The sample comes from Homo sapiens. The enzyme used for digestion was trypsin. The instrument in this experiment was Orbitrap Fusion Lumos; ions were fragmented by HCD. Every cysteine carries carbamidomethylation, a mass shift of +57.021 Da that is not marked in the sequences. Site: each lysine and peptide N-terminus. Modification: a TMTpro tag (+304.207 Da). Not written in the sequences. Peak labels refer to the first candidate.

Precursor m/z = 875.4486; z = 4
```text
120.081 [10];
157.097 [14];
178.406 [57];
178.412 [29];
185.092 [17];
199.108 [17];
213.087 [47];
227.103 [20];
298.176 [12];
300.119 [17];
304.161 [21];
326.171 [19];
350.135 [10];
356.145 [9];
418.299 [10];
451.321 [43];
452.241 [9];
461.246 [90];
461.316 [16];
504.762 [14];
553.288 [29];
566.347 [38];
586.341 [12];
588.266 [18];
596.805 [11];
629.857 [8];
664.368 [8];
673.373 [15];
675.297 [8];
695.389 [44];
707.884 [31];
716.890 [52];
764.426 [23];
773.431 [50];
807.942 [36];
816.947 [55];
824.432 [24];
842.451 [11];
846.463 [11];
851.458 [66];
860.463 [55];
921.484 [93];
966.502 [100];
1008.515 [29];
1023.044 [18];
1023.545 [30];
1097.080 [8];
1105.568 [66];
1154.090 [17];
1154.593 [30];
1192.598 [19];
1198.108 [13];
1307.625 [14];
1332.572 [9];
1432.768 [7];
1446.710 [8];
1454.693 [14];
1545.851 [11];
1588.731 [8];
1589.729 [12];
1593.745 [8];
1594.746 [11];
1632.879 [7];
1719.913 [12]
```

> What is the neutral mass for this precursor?
The m/z less the proton mass (1.00728), all multiplied by 4, is 3497.765 Da.

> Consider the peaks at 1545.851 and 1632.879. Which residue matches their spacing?
It works out to 87.028, which fits serine (S) (residue mass 87.032).

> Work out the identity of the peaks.
451.32: y1, 566.35: y2, 695.39: y3, 824.43: y4, 921.48: y5, 461.25: y5 2+, 1008.52: y6, 504.76: y6 2+, 1105.57: y7, 553.29: y7 2+, 1192.60: y8, 596.81: y8 2+, 1307.63: y9, 1454.69: y10, 461.32: b1, 586.34: b8 2+, 629.86: b9 2+, 673.37: b10 2+, 1432.77: b11, 716.89: b11 2+, 1545.85: b12, 773.43: b12 2+, 1632.88: b13, 816.95: b13 2+, 1719.91: b14, 860.46: b14 2+, 966.50: b16 2+, 1023.04: b17 2+, 1154.09: b19 2+, 452.24: y5-H2O 2+, 664.37: b10-H2O 2+, 707.88: b11-H2O 2+, 764.43: b12-H2O 2+, 807.94: b13-H2O 2+, 851.46: b14-H2O 2+, 157.10: internal PS-CO, 185.09: internal PS, 199.11: internal PE-CO, 213.09: internal PD, 227.10: internal PE, 300.12: internal SPD, 326.17: internal PDI, 350.14: internal FDS, 356.15: internal PEE, 588.27: internal PDIFD, 675.30: internal PDIFDS, 120.08: imm(F), 1023.55: b17 2+ M+1, 1154.59: b19 2+ M+1

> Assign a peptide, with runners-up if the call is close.
RPPSQSLTSSSLSSPDIFDSPSPEEDK - near certain

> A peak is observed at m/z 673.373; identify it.
m/z 673.373 = b10 2+; the first 10 residues (RPPSQSLTSS), charge 2+.

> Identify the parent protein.
SH3 domain-containing kinase-binding protein 1 (SH3KBP1, Q96B97), residues 490 to 516.

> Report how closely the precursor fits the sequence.
Against the calculated m/z of 875.4487, the error is -0.2 ppm.